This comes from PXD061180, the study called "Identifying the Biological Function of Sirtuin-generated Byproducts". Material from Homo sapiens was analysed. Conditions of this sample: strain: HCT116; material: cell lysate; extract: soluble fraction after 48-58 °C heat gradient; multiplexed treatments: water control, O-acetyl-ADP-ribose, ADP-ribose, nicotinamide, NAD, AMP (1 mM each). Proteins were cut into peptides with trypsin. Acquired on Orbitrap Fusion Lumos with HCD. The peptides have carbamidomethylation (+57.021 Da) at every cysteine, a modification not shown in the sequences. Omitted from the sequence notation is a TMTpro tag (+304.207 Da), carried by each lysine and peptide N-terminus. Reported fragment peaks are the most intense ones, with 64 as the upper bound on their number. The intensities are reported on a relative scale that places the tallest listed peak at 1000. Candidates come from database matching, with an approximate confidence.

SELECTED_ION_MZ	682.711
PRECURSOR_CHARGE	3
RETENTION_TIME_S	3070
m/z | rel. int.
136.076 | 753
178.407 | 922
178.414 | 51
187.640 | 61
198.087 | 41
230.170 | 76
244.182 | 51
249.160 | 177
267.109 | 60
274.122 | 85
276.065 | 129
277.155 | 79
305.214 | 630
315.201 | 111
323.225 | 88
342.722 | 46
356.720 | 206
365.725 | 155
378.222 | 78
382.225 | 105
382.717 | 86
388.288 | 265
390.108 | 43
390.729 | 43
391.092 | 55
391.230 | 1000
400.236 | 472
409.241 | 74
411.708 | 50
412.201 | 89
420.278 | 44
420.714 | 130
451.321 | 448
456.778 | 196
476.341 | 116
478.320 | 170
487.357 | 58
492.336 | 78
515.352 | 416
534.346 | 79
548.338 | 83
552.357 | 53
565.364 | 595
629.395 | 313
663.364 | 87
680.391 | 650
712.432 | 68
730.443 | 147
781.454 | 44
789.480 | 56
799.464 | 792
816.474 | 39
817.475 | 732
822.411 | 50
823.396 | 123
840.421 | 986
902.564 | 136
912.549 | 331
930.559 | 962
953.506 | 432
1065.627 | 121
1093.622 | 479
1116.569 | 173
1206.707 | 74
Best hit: PINTSLYLCDNK, probability 0.99
Share of listed intensity explained: 68% | Bonds covered: 10 of 11 | Protein match: Eukaryotic peptide chain release factor subunit 1 (ETF1, P62495) | Location: 119-130 | Residues the ladder does not order: P1-I2
Annotation:
Imm-Y 136.076
int(LY-CO) 249.160
int(LC) 274.122
int(CD) 276.065
int(LY) 277.155
cleaved tag 305.214
int(CDN) 390.108
y4-H2O^2+ 411.708
y4-NH3^2+ 412.201
y4^2+ 420.714
y1 451.321
a2 487.357
b2 515.352
y2-NH3 548.338
y2 565.364
b3 629.395
y3-NH3 663.364
y3 680.391
b4-H2O 712.432
b4 730.443
a5 789.480
b5-H2O 799.464
b5 817.475
y4-H2O 822.411
y4-NH3 823.396
y4 840.421
a6 902.564
b6-H2O 912.549
b6 930.559
y5 953.506
a7 1065.627
b7 1093.622
y6 1116.569
b8 1206.707